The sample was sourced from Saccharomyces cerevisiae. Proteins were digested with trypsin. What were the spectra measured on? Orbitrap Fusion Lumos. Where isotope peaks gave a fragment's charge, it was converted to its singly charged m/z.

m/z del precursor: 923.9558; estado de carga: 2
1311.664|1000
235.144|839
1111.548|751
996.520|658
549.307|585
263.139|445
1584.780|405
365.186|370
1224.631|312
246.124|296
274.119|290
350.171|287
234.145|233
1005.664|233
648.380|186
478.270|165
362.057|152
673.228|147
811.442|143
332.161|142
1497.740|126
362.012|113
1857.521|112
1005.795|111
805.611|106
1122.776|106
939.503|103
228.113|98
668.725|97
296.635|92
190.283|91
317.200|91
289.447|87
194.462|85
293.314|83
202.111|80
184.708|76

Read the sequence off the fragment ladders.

The precursor's neutral mass is 1845.897 Da, given m/z 923.9558 and charge 2+.

y ladder as read from the C-terminus, with water plus a proton (19.018) as the base:
y2 234.145: +215.127 = a gap consistent with K + S
y3 365.186: +131.041 = M
y4 478.270: +113.084 = L/I
y5 549.307: +71.037 = A
y6 648.380: +99.073 = V
y7 811.442: +163.062 = Y
y8 939.503: +128.061 = Q
y9 996.520: +57.017 = G
y10 1111.548: +115.028 = D
y11 1224.631: +113.083 = L/I
y12 1311.664: +87.033 = S
y13 1497.740: +186.076 = W
y14 1584.780: +87.040 = S
Step from the final y ion to the whole peptide (MH+): 262.12 = a gap consistent with V + Y

In the b series, reading runs from the N-terminus and begins at a proton (1.007):
b2 263.139: +262.132 = a gap consistent with V + Y
b3 350.171: +87.032 = S

Putting the steps together: <gap 262.132>SWSLDGQYVALM<gap 215.127>. This is not a full sequence. L stands for leucine or isoleucine, which have the same mass.

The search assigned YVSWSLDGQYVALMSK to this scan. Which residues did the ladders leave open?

262.132 = YV (calculated 262.132)
215.127 = SK (calculated 215.127)
Peptide mass: 1845.897 Da (calculated).

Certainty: firm, 99%
Fragment matches:
  1311.664 y12
  235.144 a2
  1111.548 y10
  996.520 y9
  549.307 y5
  263.139 b2
  1584.780 y14
  365.186 y3
  1224.631 y11
  246.124 int SW-CO
  274.119 int SW
  350.171 b3
  234.145 y2
  648.380 y6
  478.270 y4
  811.442 y7
  332.161 b3-H2O
  1497.740 y13
  939.503 y8